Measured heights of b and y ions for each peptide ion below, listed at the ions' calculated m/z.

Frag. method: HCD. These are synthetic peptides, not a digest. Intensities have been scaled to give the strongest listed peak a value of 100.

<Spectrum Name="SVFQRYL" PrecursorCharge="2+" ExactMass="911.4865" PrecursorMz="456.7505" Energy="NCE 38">
<x>726.39 618.34 579.32 451.27 295.17 187.11 132.10</x>
<relInt>100.0 3.0 43.0 14.0 6.0 15.0 12.0</relInt>
<assignment>"y5" "b5" "y4" "y3" "y2" "b2" "y1"</assignment>
</Spectrum>

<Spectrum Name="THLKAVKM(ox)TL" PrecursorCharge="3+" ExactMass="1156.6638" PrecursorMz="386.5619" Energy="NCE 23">
<x>806.48 778.49 678.39 650.40 607.35 551.33 528.82 513.79 508.28 480.29 463.27 460.29 403.74 389.75 380.18 352.20 339.70 325.70 304.18 276.17 240.65 239.11 233.15 132.10</x>
<relInt>11.0 10.0 24.0 13.0 17.0 11.0 43.0 84.0 38.0 12.0 33.0 81.0 13.0 10.0 6.0 34.0 7.0 13.0 3.0 15.0 8.0 100.0 13.0 51.0</relInt>
<assignment>"y7" "b7" "y6" "b6" "y5" "b5" "y9++" "b9++" "y4" "b4" "b8++" "y8++" "y7++" "b7++" "y3" "b3" "y6++" "b6++" "y5++" "b5++" "b4++" "b2" "y2" "y1"</assignment>
</Spectrum>

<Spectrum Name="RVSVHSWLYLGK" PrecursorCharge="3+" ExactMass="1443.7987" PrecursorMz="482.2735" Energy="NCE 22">
<x>866.48 779.45 666.37 649.85 621.34 593.37 579.34 564.80 502.27 483.27 480.28 442.28 433.74 426.73 333.69 317.22 290.17 204.13 147.11</x>
<relInt>67.0 38.0 30.0 31.0 16.0 42.0 27.0 50.0 7.0 37.0 22.0 47.0 7.0 32.0 47.0 14.0 100.0 25.0 20.0</relInt>
<assignment>"y7" "y6" "b6" "b11++" "b10++" "y5" "b5" "b9++" "y8++" "b8++" "y4" "b4" "y7++" "b7++" "b6++" "y3" "b5++" "y2" "y1"</assignment>
</Spectrum>